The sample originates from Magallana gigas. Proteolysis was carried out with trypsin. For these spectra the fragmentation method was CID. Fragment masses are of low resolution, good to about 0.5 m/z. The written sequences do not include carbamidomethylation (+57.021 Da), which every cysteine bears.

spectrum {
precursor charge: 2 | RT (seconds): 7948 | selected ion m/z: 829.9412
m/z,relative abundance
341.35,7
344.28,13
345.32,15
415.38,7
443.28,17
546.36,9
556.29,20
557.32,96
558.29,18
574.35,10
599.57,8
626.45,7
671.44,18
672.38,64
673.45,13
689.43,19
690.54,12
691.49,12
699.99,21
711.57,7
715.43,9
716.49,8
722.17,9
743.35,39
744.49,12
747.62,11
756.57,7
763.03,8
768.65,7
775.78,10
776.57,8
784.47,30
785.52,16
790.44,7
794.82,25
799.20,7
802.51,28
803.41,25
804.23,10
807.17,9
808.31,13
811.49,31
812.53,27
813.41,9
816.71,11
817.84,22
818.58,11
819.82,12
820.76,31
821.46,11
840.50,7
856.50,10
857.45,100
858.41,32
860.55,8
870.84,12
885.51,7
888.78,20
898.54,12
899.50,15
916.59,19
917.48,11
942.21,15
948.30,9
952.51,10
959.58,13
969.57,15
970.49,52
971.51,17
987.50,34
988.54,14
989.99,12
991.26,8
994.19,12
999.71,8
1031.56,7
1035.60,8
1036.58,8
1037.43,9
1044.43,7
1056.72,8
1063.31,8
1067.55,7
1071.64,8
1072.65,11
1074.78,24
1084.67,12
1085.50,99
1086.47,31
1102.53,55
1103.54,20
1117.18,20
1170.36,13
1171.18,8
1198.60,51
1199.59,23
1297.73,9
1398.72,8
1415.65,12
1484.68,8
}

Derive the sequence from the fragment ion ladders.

The precursor ion at m/z 829.9412 carries charge 2+, so its neutral mass is 1657.868 Da.

The y ladder begins at 19.018 (water plus a proton) and is read from the C-terminus:
y(n) 345.32: +326.30 = a mass that would fit Y + Y
y(n) 557.32: +212.00 = possibly D + P, or L/I + V (order not shown)
y(n) 672.38: +115.06 = D
y(n) 743.35: +70.97 = A
y(n) 857.45: +114.10 = N
y(n) 970.49: +113.04 = L/I
y(n) 1085.50: +115.01 = D
y(n) 1198.60: +113.10 = L/I
y(n) 1297.73: +99.13 = V
y(n) 1398.72: +100.99 = T
What is left from the last y ion to MH+: 260.16 = possibly E + M, or F + L/I, or L/I + M(+15.99), or P + Y (order not shown)

b series, read from the N-terminus, beginning at a proton (1.007):
b(n) 574.35: +573.34 = an unresolved gap
b(n) 689.43: +115.08 = D
b(n) 802.51: +113.08 = L/I
b(n) 916.59: +114.08 = N
b(n) 987.50: +70.91 = A
b(n) 1102.53: +115.03 = D
b(n) 1484.68: +382.15 = an unresolved gap
What is left from the last b ion to MH+ less water: 156.18 = R

Across the two ladders, b 1484.68 to the complement of y 345.32: 170.12 = possibly A + V, or G + L/I (order not shown)

From these steps alone: <gap 260.16>TVLDLNAD<gap 212.00><gap 170.12>R. Any L could be I.

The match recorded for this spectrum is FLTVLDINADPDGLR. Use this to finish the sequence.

The gap of 260.16 is FL, calculated 260.152.
The gap of 212.00 is PD, calculated 212.080.
The gap of 170.12 is GL, calculated 170.106.
Whole peptide: calculated 1657.868 Da, measured 1657.868.

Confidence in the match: very strong
Peak identities: b3-H2O = 344.28 | y3 = 345.32 | b4-H2O = 443.28 | a5 = 546.36 | b5-H2O = 556.29 | y5 = 557.32 | y5 iso1 = 558.29 | b5 = 574.35 | b6-H2O = 671.44 | y6 = 672.38 | y6 iso1 = 673.45 | b6 = 689.43 | y13++ = 699.99 | y7 = 743.35 | y7 iso1 = 744.49 | y14++ = 756.57 | b7-H2O = 784.47 | b7-H2O iso1 = 785.52 | b7 = 802.51 | precursor-H2O++ = 820.76 | y8-NH3 = 840.50 | y8 = 857.45 | y8 iso1 = 858.41 | b8-H2O = 898.54 | b8-NH3 = 899.50 | b8 = 916.59 | b8 iso1 = 917.48 | y9-H2O = 952.51 | a9 = 959.58 | b9-H2O = 969.57 | y9 = 970.49 | y9 iso1 = 971.51 | b9 = 987.50 | b9 iso1 = 988.54 | y10-H2O = 1067.55 | y10 = 1085.50 | y10 iso1 = 1086.47 | b10 = 1102.53 | b10 iso1 = 1103.54 | y11 = 1198.60 | y12 = 1297.73 | y13 = 1398.72 | b14 = 1484.68